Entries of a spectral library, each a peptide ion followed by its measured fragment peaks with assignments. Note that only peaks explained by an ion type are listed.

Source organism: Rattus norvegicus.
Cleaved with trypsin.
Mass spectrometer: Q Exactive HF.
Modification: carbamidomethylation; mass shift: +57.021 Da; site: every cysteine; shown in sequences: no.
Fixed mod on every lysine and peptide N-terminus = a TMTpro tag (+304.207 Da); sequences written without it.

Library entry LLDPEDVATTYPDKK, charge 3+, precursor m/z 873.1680
136.076 (I=143) "imm(Y)"
185.092 (I=27) "internal-DP-CO"
213.087 (I=22) "internal-DP"
227.103 (I=24) "internal-PE"
305.215 (I=134) "whole tag"
342.130 (I=182) "internal-DPE"
390.304 (I=60) "a1"
418.299 (I=226) "b1"
441.199 (I=31) "internal-PEDV"
451.320 (I=156) "y1"
457.157 (I=42) "internal-DPED"
512.237 (I=26) "internal-PEDVA"
531.383 (I=147) "b2"
646.410 (I=999) "b3"
743.464 (I=21) "b4"
883.623 (I=243) "y2"
987.534 (I=561) "b6"
998.651 (I=41) "y3"
1086.603 (I=161) "b7"
1095.703 (I=813) "y4"
1157.640 (I=28) "b8"
1258.766 (I=99) "y5"
1341.724 (I=99) "b10-H2O"
1359.814 (I=62) "y6"
1460.863 (I=187) "y7"
1504.785 (I=37) "b11-H2O"
1522.807 (I=44) "b11"
1531.901 (I=145) "y8"
1630.970 (I=93) "y9"
1734.882 (I=38) "b13"
1954.084 (I=23) "y12-H2O"
1972.089 (I=253) "y12"
2087.116 (I=41) "y13"
2167.184 (I=29) "b14"
2617.503 (I=500) "p"
Confidence: 99%